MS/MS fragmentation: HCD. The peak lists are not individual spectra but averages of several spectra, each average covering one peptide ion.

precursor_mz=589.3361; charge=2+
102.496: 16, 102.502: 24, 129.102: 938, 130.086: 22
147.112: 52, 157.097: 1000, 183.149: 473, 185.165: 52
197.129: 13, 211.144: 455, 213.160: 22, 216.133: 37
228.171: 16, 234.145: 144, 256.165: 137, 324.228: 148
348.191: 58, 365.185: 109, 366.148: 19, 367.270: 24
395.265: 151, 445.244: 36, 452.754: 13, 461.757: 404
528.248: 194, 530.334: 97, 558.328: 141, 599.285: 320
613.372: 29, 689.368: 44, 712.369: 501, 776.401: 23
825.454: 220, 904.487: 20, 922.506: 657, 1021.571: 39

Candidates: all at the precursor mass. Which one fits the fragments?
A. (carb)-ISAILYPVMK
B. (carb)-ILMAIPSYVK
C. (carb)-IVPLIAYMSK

Answer: C, (carb)-IVPLIAYMSK. Matches (b and y ions) = 3 for A, 3 for B and 12 for C.

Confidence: 99%
Interpreted peaks: 147.112 -> y1 +K, 234.145 -> y2 +S, 365.185 -> y3 +M, 528.248 -> y4 +Y, 599.285 -> y5 +A, 712.369 -> y6 +I, 825.454 -> y7 +L, 922.506 -> y8 +P, 461.757 -> y8²⁺, 1021.571 -> y9 +V, 157.097 -> b1 +(carb)-I, 256.165 -> b2 +V, 130.086 -> y1-NH3, 216.133 -> y2-H2O, 904.487 -> y8-H2O, 452.754 -> y8-H2O²⁺, 129.102 -> a1, 228.171 -> a2, 183.149 -> int PL-CO, 197.129 -> int VP, 211.144 -> int PL, 324.228 -> int PLI, 348.191 -> int IAY, 366.148 -> int AYM, 395.265 -> int PLIA, 558.328 -> int PLIAY, 689.368 -> int PLIAYM